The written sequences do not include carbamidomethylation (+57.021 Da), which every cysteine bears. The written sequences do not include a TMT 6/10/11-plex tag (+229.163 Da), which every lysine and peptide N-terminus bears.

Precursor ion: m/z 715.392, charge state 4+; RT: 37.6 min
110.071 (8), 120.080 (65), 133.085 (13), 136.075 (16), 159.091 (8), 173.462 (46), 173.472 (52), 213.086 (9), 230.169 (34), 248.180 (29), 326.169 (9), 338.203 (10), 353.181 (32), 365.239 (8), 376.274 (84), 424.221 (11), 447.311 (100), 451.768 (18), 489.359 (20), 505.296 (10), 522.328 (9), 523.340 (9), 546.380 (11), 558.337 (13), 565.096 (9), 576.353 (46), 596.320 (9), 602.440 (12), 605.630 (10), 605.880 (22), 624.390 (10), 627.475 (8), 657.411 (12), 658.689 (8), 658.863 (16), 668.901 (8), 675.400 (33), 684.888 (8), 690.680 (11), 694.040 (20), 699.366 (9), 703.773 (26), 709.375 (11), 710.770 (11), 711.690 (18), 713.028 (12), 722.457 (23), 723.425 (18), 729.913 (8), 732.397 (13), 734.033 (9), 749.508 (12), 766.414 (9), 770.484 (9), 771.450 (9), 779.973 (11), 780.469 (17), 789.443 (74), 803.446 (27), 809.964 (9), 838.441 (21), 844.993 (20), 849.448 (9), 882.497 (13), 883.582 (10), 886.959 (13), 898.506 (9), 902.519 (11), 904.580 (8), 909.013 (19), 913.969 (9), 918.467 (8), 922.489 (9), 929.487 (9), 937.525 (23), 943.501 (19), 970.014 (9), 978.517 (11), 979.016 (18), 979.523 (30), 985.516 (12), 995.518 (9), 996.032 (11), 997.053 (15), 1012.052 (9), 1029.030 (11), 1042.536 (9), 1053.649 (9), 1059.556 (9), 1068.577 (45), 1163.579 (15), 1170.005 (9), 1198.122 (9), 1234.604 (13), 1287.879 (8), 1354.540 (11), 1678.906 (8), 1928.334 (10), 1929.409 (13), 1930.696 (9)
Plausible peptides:
1. FAGAVNLALKDEEGFDFEAK (almost certain, 99%)
Elemental formula: C123[13C]12H207N26[15N]3O38 | Monoisotopic mass: 2857.5470 Da | Bond coverage: 15 of 19 | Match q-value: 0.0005 | Protein match: Threonine synthase (CTHT_0002020, G0RZ80) | Taxon: Chaetomium thermophilum | Stretches of unproven order: F1-G3, A4-V5
Explained peaks: 120.080 Imm-F, 230.169 whole tag, 376.274 y1, 447.311 y2, 505.296 b3, 558.337 y3-H2O, 576.353 y3, 657.411 int(ALKD), 675.400 b5, 722.457 b10²⁺, 723.425 y4, 779.973 b11²⁺, 780.469 b11²⁺+i, 789.443 b6, 838.441 y5, 886.959 y11²⁺, 902.519 b7, 909.013 b13²⁺, 937.525 b14²⁺, 943.501 y12²⁺, 970.014 y13-H2O²⁺, 979.016 y13²⁺, 979.523 y13²⁺+i, 985.516 y6, 1042.536 y7, 1059.556 b16-H2O²⁺, 1068.577 b16²⁺, 1198.122 b18-NH3²⁺

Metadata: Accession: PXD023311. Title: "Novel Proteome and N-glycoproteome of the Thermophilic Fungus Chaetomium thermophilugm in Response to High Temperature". Sample from Thermochaetoides thermophila. The proteins had been digested by trypsin. For these measurements the instrument was Q Exactive Plus and fragmentation was done by HCD.